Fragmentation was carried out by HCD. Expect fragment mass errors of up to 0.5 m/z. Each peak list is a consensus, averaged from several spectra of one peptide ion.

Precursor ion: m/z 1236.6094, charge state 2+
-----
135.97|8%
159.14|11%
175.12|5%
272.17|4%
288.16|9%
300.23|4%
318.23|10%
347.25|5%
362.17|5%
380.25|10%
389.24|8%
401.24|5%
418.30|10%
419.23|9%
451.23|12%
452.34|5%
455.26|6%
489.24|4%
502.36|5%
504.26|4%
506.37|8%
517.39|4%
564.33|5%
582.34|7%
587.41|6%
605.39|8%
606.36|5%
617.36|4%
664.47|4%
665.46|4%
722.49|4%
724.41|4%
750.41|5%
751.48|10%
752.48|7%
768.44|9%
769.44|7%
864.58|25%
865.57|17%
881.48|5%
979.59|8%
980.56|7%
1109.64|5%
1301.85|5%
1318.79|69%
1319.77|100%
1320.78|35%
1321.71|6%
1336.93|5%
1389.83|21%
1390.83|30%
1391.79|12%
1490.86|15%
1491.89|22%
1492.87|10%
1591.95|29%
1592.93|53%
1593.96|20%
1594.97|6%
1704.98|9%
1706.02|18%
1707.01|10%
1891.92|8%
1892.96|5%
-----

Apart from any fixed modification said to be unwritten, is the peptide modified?
No, nothing to report.

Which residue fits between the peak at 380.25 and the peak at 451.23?
A residue mass of 71.04, that of alanine (A), matches the observed gap of 70.98.

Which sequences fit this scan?
1. YTDAMWITTAPIEDISFVAATR, 99%

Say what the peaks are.
175.12 y1 +R | 347.25 y3 +AT | 418.30 y4 +A | 517.39 y5 +V | 664.47 y6 +F | 751.48 y7 +S | 864.58 y8 +I | 979.59 y9 +D | 1318.79 y12 +PIE | 1389.83 y13 +A | 1490.86 y14 +T | 1591.95 y15 +T | 1704.98 y16 +I | 380.25 b3 +YTD | 451.23 b4 +A | 582.34 b5 +M | 768.44 b6 +W | 881.48 b7 +I | 401.24 y4-NH3 | 1301.85 y12-NH3 | 362.17 b3-H2O | 564.33 b5-H2O | 750.41 b6-H2O | 159.14 imm. W | 452.34 b4 iso1 | 865.57 y8 iso1

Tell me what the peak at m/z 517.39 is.
For m/z 517.39, the assignment is y5: the last 5 residues (VAATR), charge 1+.

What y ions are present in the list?
y1, y3, y4, y5, y6, y7, y8, y9, y12, y13, y14, y15 and y16.